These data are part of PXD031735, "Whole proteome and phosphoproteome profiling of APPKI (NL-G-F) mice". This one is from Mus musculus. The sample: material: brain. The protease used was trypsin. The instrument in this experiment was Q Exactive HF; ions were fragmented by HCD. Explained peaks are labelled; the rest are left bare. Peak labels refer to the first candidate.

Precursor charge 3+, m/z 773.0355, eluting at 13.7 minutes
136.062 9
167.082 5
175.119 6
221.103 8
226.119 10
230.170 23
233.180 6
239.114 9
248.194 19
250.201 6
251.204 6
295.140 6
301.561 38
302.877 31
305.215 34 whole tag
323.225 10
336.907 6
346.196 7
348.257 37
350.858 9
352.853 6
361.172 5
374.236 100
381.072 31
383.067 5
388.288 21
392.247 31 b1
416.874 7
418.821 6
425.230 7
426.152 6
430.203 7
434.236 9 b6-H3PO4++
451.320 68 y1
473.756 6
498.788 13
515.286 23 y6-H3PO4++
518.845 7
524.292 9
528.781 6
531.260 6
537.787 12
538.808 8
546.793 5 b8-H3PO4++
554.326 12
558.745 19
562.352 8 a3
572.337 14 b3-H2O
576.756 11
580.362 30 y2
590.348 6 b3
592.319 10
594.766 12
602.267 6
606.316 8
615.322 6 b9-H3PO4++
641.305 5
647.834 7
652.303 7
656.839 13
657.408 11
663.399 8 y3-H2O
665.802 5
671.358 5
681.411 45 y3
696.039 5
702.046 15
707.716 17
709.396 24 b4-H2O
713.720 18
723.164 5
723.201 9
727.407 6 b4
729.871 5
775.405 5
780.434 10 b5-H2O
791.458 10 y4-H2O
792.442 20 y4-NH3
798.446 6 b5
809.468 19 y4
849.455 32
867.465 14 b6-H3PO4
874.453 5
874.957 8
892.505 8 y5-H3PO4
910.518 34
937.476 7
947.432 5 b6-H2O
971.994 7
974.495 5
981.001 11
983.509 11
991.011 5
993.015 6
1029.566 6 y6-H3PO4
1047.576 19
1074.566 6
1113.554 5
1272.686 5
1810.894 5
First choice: [TMTpro]-SPTHAS[Phospho]PQHT[Phospho]QTEK[TMTpro]
Reliability: 0.70
Close rivals: [TMTpro]-S[Phospho]PTHASPQHT[Phospho]QTEK[TMTpro] - 0.15; [TMTpro]-S[Phospho]PTHAS[Phospho]PQHTQTEK[TMTpro] - 0.10
Protein: Bridge-like lipid transfer protein family member 3B (Bltp3b, A2RSJ4); Residues: 418-431; Precursor neutral mass: 2316.085 Da